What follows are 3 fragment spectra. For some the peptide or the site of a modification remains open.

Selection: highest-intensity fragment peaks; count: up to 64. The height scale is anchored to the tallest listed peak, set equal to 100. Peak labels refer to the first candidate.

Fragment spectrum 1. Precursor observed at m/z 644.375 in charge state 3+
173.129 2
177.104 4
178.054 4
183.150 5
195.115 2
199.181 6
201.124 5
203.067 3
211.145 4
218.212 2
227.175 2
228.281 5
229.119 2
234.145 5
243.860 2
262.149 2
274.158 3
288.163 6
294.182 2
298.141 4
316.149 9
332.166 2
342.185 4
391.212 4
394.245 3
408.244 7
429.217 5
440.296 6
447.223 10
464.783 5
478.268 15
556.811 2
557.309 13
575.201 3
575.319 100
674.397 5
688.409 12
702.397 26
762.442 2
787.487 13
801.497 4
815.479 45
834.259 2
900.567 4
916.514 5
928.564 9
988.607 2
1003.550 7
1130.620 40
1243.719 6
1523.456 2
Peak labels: 234.15 -> y2 +SK, 478.27 -> y4 +PF, 575.32 -> y5 +P, 288.16 -> y5++, 688.41 -> y6 +I, 801.50 -> y7 +I, 916.51 -> y8 +D, 1003.55 -> y9 +S, 391.21 -> b3 +AYR, 702.40 -> b6 +PTL, 815.48 -> b7 +L, 408.24 -> b7++, 928.56 -> b8 +L, 464.78 -> b8++, 1130.62 -> b10 +SD, 1243.72 -> b11 +I, 557.31 -> y5-H2O, 762.44 -> y14-NH3++, 556.81 -> b10-H2O++, 674.40 -> a6, 787.49 -> a7, 900.57 -> a8, 173.13 -> int LS-CO, 183.15 -> int IP-CO, 195.12 -> int PP, 199.18 -> int LL-CO, 201.12 -> int LS, 203.07 -> int SD, 211.15 -> int IP, 227.18 -> int LL, 229.12 -> int DI, 298.14 -> int LSD-H2O, 316.15 -> int LSD, 342.19 -> int PPF, 429.22 -> int PPFS
Likeliest peptide: AYRPTLLLSDIIPPFSK
Match probability: 99%
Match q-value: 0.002
Protein: Apolipophorins (DBV15_00558, A0A4S2KSG0)
Measured neutral mass: 1930.103 Da
Specificity: one end was not made by the enzyme

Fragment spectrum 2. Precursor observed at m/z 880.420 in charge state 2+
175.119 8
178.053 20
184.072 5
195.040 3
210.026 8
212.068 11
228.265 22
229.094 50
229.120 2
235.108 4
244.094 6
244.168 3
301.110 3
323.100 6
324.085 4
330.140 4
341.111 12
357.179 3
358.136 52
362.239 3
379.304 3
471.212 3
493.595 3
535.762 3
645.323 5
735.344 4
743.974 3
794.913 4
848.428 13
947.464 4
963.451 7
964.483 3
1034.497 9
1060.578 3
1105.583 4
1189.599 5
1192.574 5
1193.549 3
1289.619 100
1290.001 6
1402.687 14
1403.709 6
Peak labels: 175.12 -> y1 +R, 735.34 -> y5, 848.43 -> y6 +L, 963.45 -> y7 +D, 1034.50 -> y8 +A, 1192.57 -> y10 +SA, 1289.62 -> y11 +P, 645.32 -> y11++, 1402.69 -> y12 +L, 229.09 -> b2 +NN, 358.14 -> b3 +E, 471.21 -> b4 +L, 212.07 -> b2-NH3, 341.11 -> b3-NH3, 330.14 -> a3, 229.12 -> int DL, 235.11 -> int YA, 244.09 -> int NE, 357.18 -> int NEL
Likeliest peptide: NNELPSAADLYYAYR
Match probability: 99%
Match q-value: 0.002
Protein: Apolipophorins (DBV15_00558, A0A4S2KSG0)
Measured neutral mass: 1758.825 Da

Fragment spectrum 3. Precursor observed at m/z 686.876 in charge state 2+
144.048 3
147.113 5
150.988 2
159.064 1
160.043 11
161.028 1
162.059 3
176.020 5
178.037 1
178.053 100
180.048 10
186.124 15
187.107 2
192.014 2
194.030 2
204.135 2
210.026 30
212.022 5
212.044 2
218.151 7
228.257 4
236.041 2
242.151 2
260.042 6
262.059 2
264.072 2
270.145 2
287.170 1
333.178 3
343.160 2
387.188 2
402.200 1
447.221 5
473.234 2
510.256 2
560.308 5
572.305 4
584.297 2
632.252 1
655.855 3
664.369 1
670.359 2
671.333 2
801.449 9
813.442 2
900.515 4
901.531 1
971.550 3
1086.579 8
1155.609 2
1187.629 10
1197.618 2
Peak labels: 147.11 -> y1 +K, 218.15 -> y2 +A, 333.18 -> y3 +D, 447.22 -> y4 +N, 560.31 -> y5 +L, 801.45 -> y7 +LQ, 900.52 -> y8 +V, 971.55 -> y9 +A, 1086.58 -> y10 +D, 1187.63 -> y11 +T, 186.12 -> b1 +(cam)-K, 287.17 -> b2 +T, 402.20 -> b3 +D, 473.23 -> b4 +A, 572.31 -> b5 +V, 813.44 -> b7 +LQ, 1155.61 -> b10 +LND, 670.36 -> y6-H2O, 671.33 -> y6-NH3, 270.15 -> b2-NH3, 343.16 -> int LND, 387.19 -> int TDAV
Likeliest peptide: (cam)-KTDAVLQLNDAK
Match probability: 80%
Runners-up: K(cam)TDAVLQLNDAK (10%)
Too few site-determining ions to place the modification firmly.
Protein: Apolipophorins (DBV15_00558, A0A4S2KSG0)
Measured neutral mass: 1371.737 Da

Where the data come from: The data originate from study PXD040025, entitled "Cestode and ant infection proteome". Taxon: Temnothorax nylanderi. Digestion enzyme: trypsin. The instrument was Q Exactive HF, and the fragmentation method was HCD.